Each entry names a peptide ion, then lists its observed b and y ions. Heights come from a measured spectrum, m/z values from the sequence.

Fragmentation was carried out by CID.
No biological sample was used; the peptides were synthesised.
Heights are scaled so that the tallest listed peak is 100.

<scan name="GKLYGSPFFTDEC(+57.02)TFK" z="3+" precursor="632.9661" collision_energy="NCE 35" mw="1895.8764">
<masses>186.124 198.118 260.150 278.133 294.181 299.208 303.666 342.655 352.192 395.229 400.168 425.727 450.692 462.271 499.261 519.293 524.226 549.785 555.260 606.325 607.298 646.287 671.819 684.302 689.803 703.377 718.314 751.835 799.329 802.359 850.446 856.387 875.893 900.377 920.435 997.514 1047.445 1098.562 1194.514 1213.589 1291.566 1342.631 1435.620</masses>
<heights>5.3 0.2 1.3 0.9 8.2 5.7 0.5 1.2 7.0 9.9 8.8 13.5 70.0 25.4 65.4 8.8 89.1 66.5 25.0 39.1 47.5 25.2 24.4 48.8 6.2 3.8 29.2 7.4 91.8 19.3 75.5 10.1 36.4 100.0 0.5 40.1 28.5 5.1 1.9 1.4 0.3 0.5 0.1</heights>
<assignment>"b2" "y3^2" "b5^2" "y4^2" "y2" "b3" "b6^2" "y5^2" "b7^2" "y3" "y6^2" "b8^2" "y7^2" "b4" "b9^2" "b5" "y8^2" "b10^2" "y4" "b6" "b11^2" "y10^2" "b12^2" "y5" "y11^2" "b7" "y12^2" "b13^2" "y6" "b14^2" "b8" "y14^2" "b15^2" "y7" "y15^2" "b9" "y8" "b10" "y9" "b11" "y10" "b12" "y12"</assignment>
</scan>

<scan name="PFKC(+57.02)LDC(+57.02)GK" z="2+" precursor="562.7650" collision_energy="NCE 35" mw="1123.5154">
<masses>204.134 240.100 245.128 267.131 364.165 373.223 376.657 381.186 440.704 461.202 479.192 489.712 514.239 533.254 592.276 646.338 752.307 761.365 880.402 921.396 978.417 1027.470</masses>
<heights>4.3 1.0 19.3 0.4 97.6 13.9 4.5 1.9 44.6 8.0 19.3 6.5 35.9 15.9 22.0 11.9 100.0 95.1 74.8 7.6 13.9 13.1</heights>
<assignment>"y2" "y4^2" "b2" "b4^2" "y3" "b3" "y6^2" "b6^2" "y7^2" "b7^2" "y4" "b8^2" "y8^2" "b4" "y5" "b5" "y6" "b6" "y7" "b7" "b8" "y8"</assignment>
</scan>

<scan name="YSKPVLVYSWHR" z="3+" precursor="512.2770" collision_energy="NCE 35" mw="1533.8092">
<masses>156.593 175.119 190.102 249.632 251.103 288.163 293.148 312.178 344.705 374.680 379.198 394.239 424.214 476.250 480.756 498.257 519.287 530.290 575.319 578.817 585.289 612.327 642.864 686.380 688.403 748.353 787.471 847.421 950.535 960.505 1037.567 1059.573 1156.626 1223.646</masses>
<heights>2.2 30.0 0.1 5.5 8.5 2.1 14.0 17.0 13.5 61.1 4.8 10.1 21.2 27.1 23.1 61.4 1.0 5.5 9.4 53.4 100.0 2.5 31.9 38.0 55.9 95.1 53.6 15.4 5.6 4.2 1.9 0.4 0.7 0.5</heights>
<assignment>"y2^2" "y1" "b3^2" "y3^2" "b2" "b5^2" "y4^2" "y2" "b6^2" "y5^2" "b3" "b7^2" "y6^2" "b4" "y7^2" "y3" "b9^2" "y8^2" "b5" "y9^2" "y4" "b10^2" "y10^2" "y11^2" "b6" "y5" "b7" "y6" "b8" "y7" "b9" "y8" "y9" "b10"</assignment>
</scan>

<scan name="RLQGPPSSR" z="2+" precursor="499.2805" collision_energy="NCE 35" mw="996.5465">
<masses>175.119 228.140 262.151 270.192 272.148 325.193 349.183 368.709 398.251 412.225 421.230 446.236 455.272 543.289 552.325 600.310 728.369 736.410 823.442 841.453</masses>
<heights>100.0 7.7 16.7 27.3 64.0 15.8 15.1 10.4 71.1 25.9 41.6 30.8 97.4 32.9 46.5 53.2 35.6 79.4 93.3 80.0</heights>
<assignment>"y1" "b4^2" "y2" "b2" "y5^2" "b6^2" "y3" "b7^2" "b3" "b8^2" "y8^2" "y4" "b4" "y5" "b5" "y6" "y7" "b7" "b8" "y8"</assignment>
</scan>